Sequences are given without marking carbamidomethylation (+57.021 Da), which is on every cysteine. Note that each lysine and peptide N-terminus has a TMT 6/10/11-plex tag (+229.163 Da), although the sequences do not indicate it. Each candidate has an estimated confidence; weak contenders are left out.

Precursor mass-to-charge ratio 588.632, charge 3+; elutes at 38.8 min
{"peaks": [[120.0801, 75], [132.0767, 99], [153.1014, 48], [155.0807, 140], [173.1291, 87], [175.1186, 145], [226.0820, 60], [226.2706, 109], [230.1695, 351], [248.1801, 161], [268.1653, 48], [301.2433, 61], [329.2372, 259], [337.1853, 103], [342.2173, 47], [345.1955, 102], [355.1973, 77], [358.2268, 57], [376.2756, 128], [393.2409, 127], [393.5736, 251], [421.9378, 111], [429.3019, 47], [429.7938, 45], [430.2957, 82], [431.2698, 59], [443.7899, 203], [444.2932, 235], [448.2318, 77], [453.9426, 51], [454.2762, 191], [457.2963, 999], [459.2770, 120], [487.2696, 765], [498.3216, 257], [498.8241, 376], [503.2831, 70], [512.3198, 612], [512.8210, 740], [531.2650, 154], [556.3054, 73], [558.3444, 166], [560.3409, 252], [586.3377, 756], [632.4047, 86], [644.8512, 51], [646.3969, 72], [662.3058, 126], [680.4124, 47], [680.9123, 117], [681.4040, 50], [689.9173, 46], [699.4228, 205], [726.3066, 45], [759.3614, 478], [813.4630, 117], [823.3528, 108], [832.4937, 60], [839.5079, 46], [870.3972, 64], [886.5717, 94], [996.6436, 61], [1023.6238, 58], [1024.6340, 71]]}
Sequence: AGEVINQPMM[+15.9949]MAAR
How sure: 0.50
Not ruled out: AGEVINQPM[+15.9949]MMAAR (confidence 0.40); AGEVINQPMMM[+15.9949]AAR (confidence 0.05)
Protein match: Vinculin (VCL, P18206)
Precursor neutral mass: 1762.874 Da
Assignments under the best match: 175.1186 -> y(1) | 230.1695 -> whole tag | 358.2268 -> b(2) | 448.2318 -> y(4) | 459.2770 -> a(3) | 487.2696 -> b(3) | 531.2650 -> y(5)-64 | 558.3444 -> a(4) | 586.3377 -> b(4) | 662.3058 -> y(6)-64 | 681.4040 -> b(5)-18 | 699.4228 -> b(5) | 726.3066 -> y(6) | 759.3614 -> y(7)-64 | 813.4630 -> b(6) | 823.3528 -> y(7)

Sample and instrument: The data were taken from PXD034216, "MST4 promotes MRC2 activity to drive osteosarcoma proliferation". Sample origin: Homo sapiens. Digestion enzyme: trypsin. Note that the data were acquired on Orbitrap Fusion with HCD fragmentation.